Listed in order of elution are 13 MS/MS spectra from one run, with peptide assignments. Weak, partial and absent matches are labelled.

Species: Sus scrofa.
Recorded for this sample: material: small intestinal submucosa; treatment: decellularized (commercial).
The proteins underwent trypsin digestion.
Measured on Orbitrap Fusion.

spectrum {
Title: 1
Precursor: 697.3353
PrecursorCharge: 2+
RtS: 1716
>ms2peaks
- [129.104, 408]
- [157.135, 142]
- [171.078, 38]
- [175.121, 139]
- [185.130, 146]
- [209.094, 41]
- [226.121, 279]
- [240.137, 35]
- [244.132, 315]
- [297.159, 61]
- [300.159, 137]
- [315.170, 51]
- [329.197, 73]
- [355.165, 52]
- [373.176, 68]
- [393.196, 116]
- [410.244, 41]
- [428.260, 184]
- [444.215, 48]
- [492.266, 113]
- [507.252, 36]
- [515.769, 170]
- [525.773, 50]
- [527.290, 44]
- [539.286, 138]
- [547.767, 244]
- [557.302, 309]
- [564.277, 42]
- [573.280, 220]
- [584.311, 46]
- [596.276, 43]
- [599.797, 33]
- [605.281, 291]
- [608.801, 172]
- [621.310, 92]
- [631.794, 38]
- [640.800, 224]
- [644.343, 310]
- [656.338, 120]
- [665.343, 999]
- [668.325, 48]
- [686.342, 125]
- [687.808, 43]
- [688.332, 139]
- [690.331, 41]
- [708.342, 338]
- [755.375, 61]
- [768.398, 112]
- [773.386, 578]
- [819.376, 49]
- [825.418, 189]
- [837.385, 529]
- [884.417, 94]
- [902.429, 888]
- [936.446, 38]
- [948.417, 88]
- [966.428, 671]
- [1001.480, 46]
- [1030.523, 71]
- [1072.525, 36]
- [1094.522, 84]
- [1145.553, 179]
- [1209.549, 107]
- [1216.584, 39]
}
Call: LADKEESEVAM(ox)R (0.99)
Error: +0.4 ppm
Intensity explained: 82%
Backbone bonds with an ion: 11 of 11
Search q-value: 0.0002
Neutral mass: 1392.656 Da
Peak annotations: 157.135 (a2), 175.121 (y1), 185.130 (b2), 244.132 (int DK), 300.159 (b3), 315.170 (int ADK), 329.197 (y3-CH4SO), 355.165 (int DKE-H2O), 373.176 (int DKE), 393.196 (y3), 410.244 (b4-H2O), 444.215 (int ADKE), 492.266 (y4), 515.769 (y9-CH4SO++), 539.286 (b5-H2O), 547.767 (y9++), 557.302 (b5), 573.280 (y10-CH4SO++), 596.276 (y10-H2O++), 605.281 (y10++), 608.801 (y11-CH4SO++), 621.310 (y5), 631.794 (y11-H2O++), 640.800 (y11++), 644.343 (y6-CH4SO), 665.343 (prec-CH4SO++), 686.342 (b6), 688.332 (prec-H2O++), 690.331 (y6-H2O), 708.342 (y6), 773.386 (y7-CH4SO), 819.376 (y7-H2O), 837.385 (y7), 884.417 (b8-H2O), 902.429 (y8-CH4SO), 948.417 (y8-H2O), 966.428 (y8), 1001.480 (b9), 1030.523 (y9-CH4SO), 1072.525 (b10), 1094.522 (y9), 1145.553 (y10-CH4SO), 1209.549 (y10)

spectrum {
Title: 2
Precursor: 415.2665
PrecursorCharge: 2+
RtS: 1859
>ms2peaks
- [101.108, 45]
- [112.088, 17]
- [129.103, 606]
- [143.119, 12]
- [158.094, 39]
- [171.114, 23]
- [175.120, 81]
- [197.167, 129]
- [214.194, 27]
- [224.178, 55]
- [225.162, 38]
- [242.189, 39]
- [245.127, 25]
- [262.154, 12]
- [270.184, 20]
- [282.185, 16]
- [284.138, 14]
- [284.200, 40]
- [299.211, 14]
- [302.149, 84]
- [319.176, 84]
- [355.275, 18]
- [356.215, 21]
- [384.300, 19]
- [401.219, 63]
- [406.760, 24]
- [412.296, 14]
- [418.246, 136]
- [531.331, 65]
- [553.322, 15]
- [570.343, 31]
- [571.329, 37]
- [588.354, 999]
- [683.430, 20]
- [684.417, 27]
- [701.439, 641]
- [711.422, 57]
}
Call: KLGLVGSR (0.99)
Error: +0.4 ppm
Intensity explained: 76%
Backbone bonds with an ion: 7 of 7
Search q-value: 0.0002
Neutral mass: 828.518 Da
Peak annotations: 101.108 (a1), 112.088 (Imm-R-NH3), 143.119 (int LG-CO), 158.094 (y1-NH3), 171.114 (int LG), 175.120 (y1), 214.194 (a2), 224.178 (b2-H2O), 225.162 (b2-NH3), 242.189 (b2), 245.127 (y2-NH3), 262.154 (y2), 270.184 (int GLV), 282.185 (b3-NH3), 284.200 (int LGL), 299.211 (b3), 302.149 (y3-NH3), 319.176 (y3), 384.300 (a4), 401.219 (y4-NH3), 406.760 (prec-NH3++), 412.296 (b4), 418.246 (y4), 531.331 (y5), 570.343 (y6-H2O), 571.329 (y6-NH3), 588.354 (y6), 683.430 (y7-H2O), 684.417 (y7-NH3), 701.439 (y7)

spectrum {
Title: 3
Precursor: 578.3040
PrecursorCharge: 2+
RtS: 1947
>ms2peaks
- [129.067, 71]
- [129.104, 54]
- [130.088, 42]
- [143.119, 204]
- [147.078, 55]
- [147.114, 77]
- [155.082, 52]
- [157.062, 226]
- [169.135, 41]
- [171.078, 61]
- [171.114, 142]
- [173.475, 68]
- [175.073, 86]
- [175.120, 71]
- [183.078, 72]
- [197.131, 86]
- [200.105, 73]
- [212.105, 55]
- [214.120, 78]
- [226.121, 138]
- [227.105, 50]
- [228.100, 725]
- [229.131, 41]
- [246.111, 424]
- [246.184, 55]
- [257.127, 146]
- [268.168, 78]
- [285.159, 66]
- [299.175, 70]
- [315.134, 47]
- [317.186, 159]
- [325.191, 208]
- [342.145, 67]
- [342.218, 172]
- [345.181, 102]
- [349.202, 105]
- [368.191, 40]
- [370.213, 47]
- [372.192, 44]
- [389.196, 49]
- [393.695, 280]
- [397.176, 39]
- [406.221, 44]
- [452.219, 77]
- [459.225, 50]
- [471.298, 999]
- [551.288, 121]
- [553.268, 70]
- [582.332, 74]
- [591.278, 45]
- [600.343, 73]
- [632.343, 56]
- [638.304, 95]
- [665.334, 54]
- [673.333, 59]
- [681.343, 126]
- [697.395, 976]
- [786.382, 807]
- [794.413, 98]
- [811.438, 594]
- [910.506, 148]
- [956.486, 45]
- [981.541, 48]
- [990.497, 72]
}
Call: SSAVNPEPQVK (0.99)
Error: +0.3 ppm
Intensity explained: 67%
Backbone bonds with an ion: 8 of 10
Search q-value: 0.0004
Neutral mass: 1154.593 Da
Peak annotations: 129.104 (y1-H2O), 130.088 (y1-NH3), 143.119 (int AV-CO), 147.078 (a2), 147.114 (y1), 157.062 (b2-H2O), 171.114 (int AV), 175.073 (b2), 212.105 (int NP), 214.120 (int VN), 226.121 (int PQ), 227.105 (int PE), 228.100 (b3-H2O), 246.111 (b3), 246.184 (y2), 285.159 (int AVN), 317.186 (a4), 325.191 (int PQV), 345.181 (b4), 349.202 (y6++), 372.192 (int SAVN), 406.221 (y7++), 452.219 (int PEPQ), 459.225 (b5), 471.298 (y4), 551.288 (int PEPQV), 582.332 (y5-H2O), 600.343 (y5), 697.395 (y6), 794.413 (y7-NH3), 811.438 (y7), 910.506 (y8), 981.541 (y9)

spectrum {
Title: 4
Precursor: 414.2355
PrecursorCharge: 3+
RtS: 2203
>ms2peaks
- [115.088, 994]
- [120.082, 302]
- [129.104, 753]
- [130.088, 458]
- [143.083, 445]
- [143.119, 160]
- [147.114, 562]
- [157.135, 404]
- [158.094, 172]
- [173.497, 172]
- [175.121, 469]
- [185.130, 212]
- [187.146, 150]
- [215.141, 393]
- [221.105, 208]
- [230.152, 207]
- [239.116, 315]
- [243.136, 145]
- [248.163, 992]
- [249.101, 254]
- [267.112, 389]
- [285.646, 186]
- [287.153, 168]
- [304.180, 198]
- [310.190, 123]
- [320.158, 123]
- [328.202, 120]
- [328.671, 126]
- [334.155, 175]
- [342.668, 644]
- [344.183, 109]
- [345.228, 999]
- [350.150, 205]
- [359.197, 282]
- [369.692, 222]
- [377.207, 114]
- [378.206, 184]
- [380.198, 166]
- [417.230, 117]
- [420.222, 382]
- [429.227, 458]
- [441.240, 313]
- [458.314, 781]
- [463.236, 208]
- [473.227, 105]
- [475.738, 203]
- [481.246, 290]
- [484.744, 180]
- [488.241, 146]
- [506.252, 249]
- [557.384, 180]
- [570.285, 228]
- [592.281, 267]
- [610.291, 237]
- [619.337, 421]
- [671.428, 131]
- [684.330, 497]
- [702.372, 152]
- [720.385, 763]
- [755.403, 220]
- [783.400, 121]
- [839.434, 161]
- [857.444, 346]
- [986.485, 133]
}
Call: FRHENVIGIR (0.99)
Error: +0.8 ppm
Intensity explained: 30%
Backbone bonds with an ion: 7 of 9
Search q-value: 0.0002
Neutral mass: 1239.685 Da
Peak annotations: 120.082 (Imm-F), 158.094 (y1-NH3), 175.121 (y1), 285.646 (b4++), 287.153 (b2-NH3), 304.180 (b2), 328.202 (y3-NH3), 334.155 (b5-NH3++), 342.668 (b5++), 345.228 (y3), 441.240 (b3), 458.314 (y4), 557.384 (y5), 570.285 (b4), 671.428 (y6), 684.330 (b5), 755.403 (a6), 783.400 (b6)
Probably co-isolated: AALEHTLEETK [z=3] - 143.083 (b2), 147.114 (y1), 248.163 (y2), 377.207 (y3), 506.252 (y4), 619.337 (y5), 720.385 (y6), 857.444 (y7), 986.485 (y8)

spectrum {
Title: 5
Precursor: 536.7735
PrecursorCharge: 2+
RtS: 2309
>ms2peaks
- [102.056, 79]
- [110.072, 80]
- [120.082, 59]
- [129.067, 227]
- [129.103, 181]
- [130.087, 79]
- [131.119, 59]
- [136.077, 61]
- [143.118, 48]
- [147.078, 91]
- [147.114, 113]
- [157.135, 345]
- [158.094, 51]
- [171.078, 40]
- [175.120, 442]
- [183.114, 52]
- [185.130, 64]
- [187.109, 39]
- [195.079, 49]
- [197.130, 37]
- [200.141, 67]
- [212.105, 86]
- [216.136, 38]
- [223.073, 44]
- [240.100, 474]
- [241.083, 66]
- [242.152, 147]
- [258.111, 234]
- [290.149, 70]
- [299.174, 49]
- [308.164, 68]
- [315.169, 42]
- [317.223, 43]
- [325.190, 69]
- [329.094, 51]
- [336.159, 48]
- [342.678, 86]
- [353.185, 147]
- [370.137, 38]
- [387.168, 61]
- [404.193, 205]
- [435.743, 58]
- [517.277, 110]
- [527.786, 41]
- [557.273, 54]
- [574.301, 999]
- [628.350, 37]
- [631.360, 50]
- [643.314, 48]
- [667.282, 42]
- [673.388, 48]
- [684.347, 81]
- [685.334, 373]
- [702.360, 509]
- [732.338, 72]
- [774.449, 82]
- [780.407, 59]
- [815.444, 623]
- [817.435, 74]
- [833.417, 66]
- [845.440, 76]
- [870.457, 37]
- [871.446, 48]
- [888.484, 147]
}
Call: EQLQGLNDR (0.75) or EQIQGLNDR (0.20)
Leucine and isoleucine cannot be told apart here.
Neutral mass: 1071.532 Da
Peak annotations (first sequence): 102.056 (a1), 158.094 (y1-NH3), 175.120 (y1), 240.100 (b2-H2O), 241.083 (b2-NH3), 242.152 (int QL), 258.111 (b2), 290.149 (y2), 299.174 (int LQG), 342.678 (y6-H2O++), 353.185 (b3-H2O), 387.168 (y3-NH3), 404.193 (y3), 517.277 (y4), 557.273 (y5-NH3), 574.301 (y5), 684.347 (y6-H2O), 685.334 (y6-NH3), 702.360 (y6), 815.444 (y7)

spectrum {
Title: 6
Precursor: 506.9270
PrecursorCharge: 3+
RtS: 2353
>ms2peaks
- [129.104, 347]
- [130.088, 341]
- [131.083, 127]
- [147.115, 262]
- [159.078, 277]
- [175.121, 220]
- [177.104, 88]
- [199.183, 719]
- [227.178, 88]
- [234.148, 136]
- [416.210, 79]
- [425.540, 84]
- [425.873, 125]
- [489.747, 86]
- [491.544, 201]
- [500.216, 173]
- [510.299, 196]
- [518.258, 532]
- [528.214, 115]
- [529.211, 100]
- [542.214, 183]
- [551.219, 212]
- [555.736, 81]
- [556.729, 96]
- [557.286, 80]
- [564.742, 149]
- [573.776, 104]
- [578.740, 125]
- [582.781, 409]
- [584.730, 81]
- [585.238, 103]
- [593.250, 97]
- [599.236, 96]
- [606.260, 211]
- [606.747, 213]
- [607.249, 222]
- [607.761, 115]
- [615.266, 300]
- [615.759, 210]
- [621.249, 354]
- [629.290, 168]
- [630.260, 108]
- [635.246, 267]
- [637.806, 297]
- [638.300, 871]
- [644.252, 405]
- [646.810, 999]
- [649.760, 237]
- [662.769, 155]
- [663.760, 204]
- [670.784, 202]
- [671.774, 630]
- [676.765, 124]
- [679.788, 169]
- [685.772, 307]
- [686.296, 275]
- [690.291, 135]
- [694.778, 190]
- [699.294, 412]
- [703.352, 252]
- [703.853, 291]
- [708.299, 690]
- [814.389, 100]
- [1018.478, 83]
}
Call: LIQEGFQEENRR (0.99)
Error: +0.3 ppm
Intensity explained: 32%
Backbone bonds with an ion: 7 of 11
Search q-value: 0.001
Neutral mass: 1517.759 Da
Peak annotations: 175.121 (y1), 199.183 (a2), 227.178 (b2), 416.210 (y6++), 489.747 (y7++), 518.258 (y8++), 557.286 (y4-NH3), 573.776 (y9-H2O++), 582.781 (y9++), 637.806 (y10-H2O++), 638.300 (y10-NH3++), 646.810 (y10++), 703.352 (y5), 814.389 (y6-NH3), 1018.478 (y8-NH3)

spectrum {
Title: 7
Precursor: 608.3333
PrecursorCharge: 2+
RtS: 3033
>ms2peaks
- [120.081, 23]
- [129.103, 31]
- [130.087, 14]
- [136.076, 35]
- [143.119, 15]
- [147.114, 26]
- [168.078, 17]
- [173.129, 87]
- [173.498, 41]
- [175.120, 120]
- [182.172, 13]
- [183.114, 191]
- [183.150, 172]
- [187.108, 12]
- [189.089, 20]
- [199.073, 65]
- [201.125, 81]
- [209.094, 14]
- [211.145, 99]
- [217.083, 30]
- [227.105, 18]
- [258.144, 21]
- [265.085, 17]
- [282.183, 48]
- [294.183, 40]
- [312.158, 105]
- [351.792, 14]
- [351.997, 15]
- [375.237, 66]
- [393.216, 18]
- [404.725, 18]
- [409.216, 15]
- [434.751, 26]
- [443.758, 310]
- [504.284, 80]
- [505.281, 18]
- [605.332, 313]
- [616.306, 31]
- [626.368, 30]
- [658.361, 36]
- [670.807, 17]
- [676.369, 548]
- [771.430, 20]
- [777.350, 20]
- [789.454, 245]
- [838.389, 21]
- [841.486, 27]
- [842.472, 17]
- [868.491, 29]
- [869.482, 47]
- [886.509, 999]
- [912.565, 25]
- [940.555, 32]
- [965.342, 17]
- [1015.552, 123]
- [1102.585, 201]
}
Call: ISEPLATETVR (0.99)
Error: +1.1 ppm
Intensity explained: 86%
Backbone bonds with an ion: 9 of 10
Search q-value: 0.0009
Neutral mass: 1214.652 Da
Peak annotations: 173.129 (a2), 175.120 (y1), 183.114 (b2-H2O), 183.150 (int PL-CO), 189.089 (int SE-CO), 199.073 (int SE-H2O), 201.125 (b2), 209.094 (int EP-H2O), 211.145 (int PL), 217.083 (int SE), 227.105 (int EP), 282.183 (int PLA), 312.158 (b3-H2O), 375.237 (y3), 409.216 (b4-H2O), 434.751 (y8-H2O++), 443.758 (y8++), 504.284 (y4), 605.332 (y5), 658.361 (y6-H2O), 676.369 (y6), 789.454 (y7), 868.491 (y8-H2O), 869.482 (y8-NH3), 886.509 (y8), 1015.552 (y9), 1102.585 (y10)

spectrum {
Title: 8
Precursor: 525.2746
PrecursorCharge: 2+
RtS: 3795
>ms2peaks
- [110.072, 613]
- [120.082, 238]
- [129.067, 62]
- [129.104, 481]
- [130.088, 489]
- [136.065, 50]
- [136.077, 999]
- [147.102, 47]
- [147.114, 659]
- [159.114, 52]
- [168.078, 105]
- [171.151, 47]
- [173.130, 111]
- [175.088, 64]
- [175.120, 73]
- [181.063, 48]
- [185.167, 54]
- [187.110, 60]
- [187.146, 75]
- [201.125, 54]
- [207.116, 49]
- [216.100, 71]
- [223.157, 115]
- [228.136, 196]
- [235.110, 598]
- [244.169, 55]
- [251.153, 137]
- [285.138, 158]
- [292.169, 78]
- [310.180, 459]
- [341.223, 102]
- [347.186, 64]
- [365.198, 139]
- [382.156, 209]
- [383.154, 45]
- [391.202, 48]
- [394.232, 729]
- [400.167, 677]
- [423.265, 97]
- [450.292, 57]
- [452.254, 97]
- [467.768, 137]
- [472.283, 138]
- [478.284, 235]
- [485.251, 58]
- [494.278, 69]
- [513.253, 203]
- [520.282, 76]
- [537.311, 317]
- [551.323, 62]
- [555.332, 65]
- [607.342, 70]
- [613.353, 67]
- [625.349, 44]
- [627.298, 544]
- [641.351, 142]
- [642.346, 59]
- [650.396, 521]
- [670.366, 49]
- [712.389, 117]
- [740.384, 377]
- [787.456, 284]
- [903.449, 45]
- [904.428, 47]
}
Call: DFHINLYK (0.99)
Error: +0.4 ppm
Intensity explained: 82%
Backbone bonds with an ion: 7 of 7
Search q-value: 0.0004
Neutral mass: 1048.535 Da
Peak annotations: 110.072 (Imm-H), 120.082 (Imm-F), 129.104 (y1-H2O), 130.088 (y1-NH3), 136.077 (Imm-Y), 147.114 (y1), 223.157 (int HI-CO), 228.136 (int IN), 235.110 (a2), 251.153 (int HI), 285.138 (int FH), 292.169 (y2-H2O), 310.180 (y2), 341.223 (int INL), 365.198 (int HIN), 382.156 (b3-H2O), 391.202 (int NLY), 394.232 (y6++), 400.167 (b3), 423.265 (y3), 467.768 (y7++), 478.284 (int HINL), 513.253 (b4), 520.282 (y4-NH3), 537.311 (y4), 627.298 (b5), 650.396 (y5), 712.389 (a6), 740.384 (b6), 787.456 (y6), 903.449 (b7)

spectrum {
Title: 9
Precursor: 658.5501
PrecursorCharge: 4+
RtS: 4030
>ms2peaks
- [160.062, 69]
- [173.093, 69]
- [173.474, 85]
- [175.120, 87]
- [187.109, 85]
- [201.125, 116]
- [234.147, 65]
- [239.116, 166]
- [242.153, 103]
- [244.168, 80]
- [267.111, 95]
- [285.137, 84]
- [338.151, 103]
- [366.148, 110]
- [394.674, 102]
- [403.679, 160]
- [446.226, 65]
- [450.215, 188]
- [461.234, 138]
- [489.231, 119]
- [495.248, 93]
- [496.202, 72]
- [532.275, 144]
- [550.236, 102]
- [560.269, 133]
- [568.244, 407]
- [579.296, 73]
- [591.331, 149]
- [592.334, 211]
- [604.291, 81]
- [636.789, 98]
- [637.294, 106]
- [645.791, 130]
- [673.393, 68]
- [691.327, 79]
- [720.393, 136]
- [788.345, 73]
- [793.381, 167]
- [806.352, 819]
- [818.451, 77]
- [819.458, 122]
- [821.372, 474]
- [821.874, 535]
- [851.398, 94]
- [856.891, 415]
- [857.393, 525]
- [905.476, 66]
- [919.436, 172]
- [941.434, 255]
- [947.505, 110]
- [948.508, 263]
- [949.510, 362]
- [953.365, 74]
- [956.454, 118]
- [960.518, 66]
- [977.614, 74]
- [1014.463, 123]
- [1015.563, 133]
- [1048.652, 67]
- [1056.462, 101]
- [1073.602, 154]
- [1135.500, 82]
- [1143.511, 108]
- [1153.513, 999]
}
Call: THPGGPGSDLAGFFHPDGPEYSSSSK (0.99)
Error: +1.5 ppm
Intensity explained: 57%
Backbone bonds with an ion: 13 of 25
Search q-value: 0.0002
Neutral mass: 2630.171 Da
Peak annotations: 234.147 (y2), 239.116 (b2), 242.153 (int LAG), 285.137 (int FH), 394.674 (b9-H2O++), 403.679 (b9++), 450.215 (b5), 489.231 (int GFFH), 495.248 (y5), 604.291 (b7), 636.789 (y12-H2O++), 637.294 (y12-H2O++ isotope), 645.791 (y12++), 691.327 (b8), 788.345 (b9-H2O), 806.352 (b9), 821.372 (y15++), 821.874 (y15++ isotope), 856.891 (y16++), 857.393 (y16++ isotope), 919.436 (b10), 941.434 (y9), 1014.463 (y19++), 1056.462 (y10), 1135.500 (y11-H2O), 1153.513 (y11)

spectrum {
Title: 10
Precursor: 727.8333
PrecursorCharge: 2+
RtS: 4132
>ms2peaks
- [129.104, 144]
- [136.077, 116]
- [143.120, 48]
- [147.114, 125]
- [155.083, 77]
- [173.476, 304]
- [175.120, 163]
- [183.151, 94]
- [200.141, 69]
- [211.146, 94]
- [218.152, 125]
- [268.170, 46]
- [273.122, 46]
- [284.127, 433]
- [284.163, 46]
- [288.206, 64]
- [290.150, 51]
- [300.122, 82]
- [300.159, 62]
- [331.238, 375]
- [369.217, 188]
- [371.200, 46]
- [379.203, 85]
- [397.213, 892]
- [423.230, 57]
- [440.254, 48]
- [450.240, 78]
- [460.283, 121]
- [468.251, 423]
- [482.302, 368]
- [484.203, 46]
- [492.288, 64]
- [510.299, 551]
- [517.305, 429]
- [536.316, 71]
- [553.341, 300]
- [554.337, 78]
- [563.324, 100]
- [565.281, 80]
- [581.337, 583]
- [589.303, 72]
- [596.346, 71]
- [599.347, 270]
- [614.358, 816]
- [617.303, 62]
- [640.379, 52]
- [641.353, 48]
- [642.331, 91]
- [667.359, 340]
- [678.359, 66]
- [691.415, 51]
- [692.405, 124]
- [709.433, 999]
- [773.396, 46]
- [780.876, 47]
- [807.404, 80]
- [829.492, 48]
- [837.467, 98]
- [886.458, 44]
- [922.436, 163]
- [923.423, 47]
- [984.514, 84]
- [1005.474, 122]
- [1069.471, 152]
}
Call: ASNIM(ox)DELFQDR (0.90)
Error: +0.9 ppm
Intensity explained: 8%
Backbone bonds with an ion: 8 of 11
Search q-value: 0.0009
Neutral mass: 1453.652 Da
Peak annotations: 175.120 (y1), 273.122 (b3), 290.150 (y2), 565.281 (y4), 678.359 (y5), 807.404 (y6), 922.436 (y7), 1005.474 (y8-CH4SO), 1069.471 (y8)

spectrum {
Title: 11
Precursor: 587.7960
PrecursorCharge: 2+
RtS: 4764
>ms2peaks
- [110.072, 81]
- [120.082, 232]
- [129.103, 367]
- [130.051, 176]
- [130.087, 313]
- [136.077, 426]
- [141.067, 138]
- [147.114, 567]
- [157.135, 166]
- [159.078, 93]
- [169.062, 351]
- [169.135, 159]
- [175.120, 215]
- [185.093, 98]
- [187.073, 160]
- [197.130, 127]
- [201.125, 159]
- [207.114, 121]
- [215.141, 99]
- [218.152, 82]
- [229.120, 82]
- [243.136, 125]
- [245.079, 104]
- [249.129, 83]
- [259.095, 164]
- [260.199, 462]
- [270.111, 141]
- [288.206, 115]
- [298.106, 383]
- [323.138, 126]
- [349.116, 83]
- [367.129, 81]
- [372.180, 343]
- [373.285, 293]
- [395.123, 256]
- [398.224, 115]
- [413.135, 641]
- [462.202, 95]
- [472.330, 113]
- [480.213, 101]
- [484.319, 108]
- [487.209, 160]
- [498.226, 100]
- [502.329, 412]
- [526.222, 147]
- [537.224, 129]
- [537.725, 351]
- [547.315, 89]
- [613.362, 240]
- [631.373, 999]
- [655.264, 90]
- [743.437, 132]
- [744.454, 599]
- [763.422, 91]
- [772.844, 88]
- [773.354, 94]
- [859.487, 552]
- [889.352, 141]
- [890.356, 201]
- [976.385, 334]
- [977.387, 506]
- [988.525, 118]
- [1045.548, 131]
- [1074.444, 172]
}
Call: EGEDLEELLK (0.99)
Error: +0.8 ppm
Intensity explained: 59%
Backbone bonds with an ion: 9 of 9
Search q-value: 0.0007
Neutral mass: 1173.577 Da
Peak annotations: 129.103 (y1-H2O), 130.087 (y1-NH3), 147.114 (y1), 159.078 (a2), 169.062 (b2-H2O), 187.073 (b2), 201.125 (int DL-CO), 215.141 (int LE-CO), 229.120 (int DL), 243.136 (int LE), 245.079 (int ED), 259.095 (int EE), 260.199 (y2), 298.106 (b3-H2O), 372.180 (int LEE), 373.285 (y3), 413.135 (b4-H2O), 484.319 (y4-H2O), 487.209 (int EDLE), 502.329 (y4), 526.222 (b5-H2O), 613.362 (y5-H2O), 631.373 (y5), 655.264 (b6-H2O), 744.454 (y6), 859.487 (y7), 988.525 (y8), 1045.548 (y9)

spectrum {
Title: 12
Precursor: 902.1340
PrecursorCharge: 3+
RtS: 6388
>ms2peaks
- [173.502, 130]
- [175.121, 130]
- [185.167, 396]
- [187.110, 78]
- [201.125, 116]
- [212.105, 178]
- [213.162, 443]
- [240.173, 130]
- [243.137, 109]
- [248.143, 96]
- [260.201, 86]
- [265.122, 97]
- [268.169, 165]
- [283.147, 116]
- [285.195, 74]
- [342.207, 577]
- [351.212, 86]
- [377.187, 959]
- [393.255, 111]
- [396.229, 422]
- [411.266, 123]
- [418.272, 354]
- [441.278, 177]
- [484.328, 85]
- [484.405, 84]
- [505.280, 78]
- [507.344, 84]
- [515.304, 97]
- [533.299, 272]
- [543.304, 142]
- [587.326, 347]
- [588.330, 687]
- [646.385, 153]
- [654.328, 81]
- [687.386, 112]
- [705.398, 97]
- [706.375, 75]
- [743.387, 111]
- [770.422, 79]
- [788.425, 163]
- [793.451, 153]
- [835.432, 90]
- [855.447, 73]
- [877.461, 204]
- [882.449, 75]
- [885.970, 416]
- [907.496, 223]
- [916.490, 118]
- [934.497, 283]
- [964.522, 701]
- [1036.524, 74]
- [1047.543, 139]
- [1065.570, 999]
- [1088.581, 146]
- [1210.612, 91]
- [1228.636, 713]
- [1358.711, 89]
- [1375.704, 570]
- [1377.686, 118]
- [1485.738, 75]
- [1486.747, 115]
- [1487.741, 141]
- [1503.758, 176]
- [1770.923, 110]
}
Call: VLEVYTTQPGIQFYTGNFLDGTLK (0.99)
Error: +0.2 ppm
Intensity explained: 66%
Backbone bonds with an ion: 17 of 23
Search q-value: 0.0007
Neutral mass: 2703.380 Da
Peak annotations: 185.167 (a2), 201.125 (y4-NH3++), 213.162 (b2), 243.137 (int LE), 260.201 (y2), 265.122 (int YT), 268.169 (int PGI), 342.207 (b3), 396.229 (int QPGI), 418.272 (y4), 441.278 (b4), 533.299 (y5), 646.385 (y6), 687.386 (b6-H2O), 705.398 (b6), 743.387 (y13-H2O++), 788.425 (b7-H2O), 793.451 (y7), 877.461 (y16-NH3++), 885.970 (y16++), 907.496 (y8), 916.490 (b8-H2O), 934.497 (b8), 964.522 (y9), 1065.570 (y10), 1088.581 (b10), 1210.612 (y11-H2O), 1228.636 (y11), 1375.704 (y12), 1485.738 (y13-H2O), 1486.747 (y13-NH3), 1487.741 (y13-NH3 isotope), 1503.758 (y13), 1770.923 (y16)

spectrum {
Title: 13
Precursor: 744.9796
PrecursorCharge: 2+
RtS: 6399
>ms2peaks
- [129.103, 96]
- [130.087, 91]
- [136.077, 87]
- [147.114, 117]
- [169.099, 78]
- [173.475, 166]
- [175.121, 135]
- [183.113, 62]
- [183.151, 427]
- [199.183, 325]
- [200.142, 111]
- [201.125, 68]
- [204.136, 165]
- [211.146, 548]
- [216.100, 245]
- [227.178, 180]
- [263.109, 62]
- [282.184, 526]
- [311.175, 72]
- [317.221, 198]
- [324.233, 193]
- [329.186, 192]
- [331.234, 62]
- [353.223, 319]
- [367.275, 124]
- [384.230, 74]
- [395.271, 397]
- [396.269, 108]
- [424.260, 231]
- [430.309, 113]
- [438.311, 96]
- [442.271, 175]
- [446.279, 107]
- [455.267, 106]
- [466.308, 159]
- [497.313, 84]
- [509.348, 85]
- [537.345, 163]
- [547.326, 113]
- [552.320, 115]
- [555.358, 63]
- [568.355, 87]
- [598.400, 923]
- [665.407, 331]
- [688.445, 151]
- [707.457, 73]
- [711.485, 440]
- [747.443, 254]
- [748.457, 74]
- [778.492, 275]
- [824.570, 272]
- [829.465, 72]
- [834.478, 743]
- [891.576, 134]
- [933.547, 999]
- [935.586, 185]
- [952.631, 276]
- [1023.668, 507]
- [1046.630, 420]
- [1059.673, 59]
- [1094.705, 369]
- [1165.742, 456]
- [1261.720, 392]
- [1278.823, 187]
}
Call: LPIAAAQILPALLGK (0.99)
Error: +0.5 ppm
Intensity explained: 60%
Backbone bonds with an ion: 13 of 14
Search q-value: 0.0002
Species: Sus scrofa
Neutral mass: 1487.945 Da
Peak annotations: 129.103 (y1-H2O), 130.087 (y1-NH3), 147.114 (y1), 169.099 (int PA), 183.151 (a2), 204.136 (y2), 211.146 (b2), 282.184 (int PIA), 317.221 (y3), 324.233 (b3), 353.223 (int PIAA), 367.275 (a4), 384.230 (int AAQI), 395.271 (b4), 424.260 (int PIAAA), 430.309 (y4), 438.311 (a5), 466.308 (b5), 509.348 (a6), 537.345 (b6), 552.320 (int PIAAAQ), 598.400 (y6), 665.407 (b7), 688.445 (y14++), 711.485 (y7), 778.492 (b8), 824.570 (y8), 891.576 (b9), 952.631 (y9), 1023.668 (y10), 1059.673 (b11), 1094.705 (y11), 1165.742 (y12), 1278.823 (y13)
Probably co-isolated: LISQIVSSITASLR [z=2] - 175.121 (y1), 227.178 (b2), 442.271 (b4), 446.279 (y4), 547.326 (y5), 555.358 (b5), 747.443 (y7), 834.478 (y8), 933.547 (y9), 1046.630 (y10), 1261.720 (y12)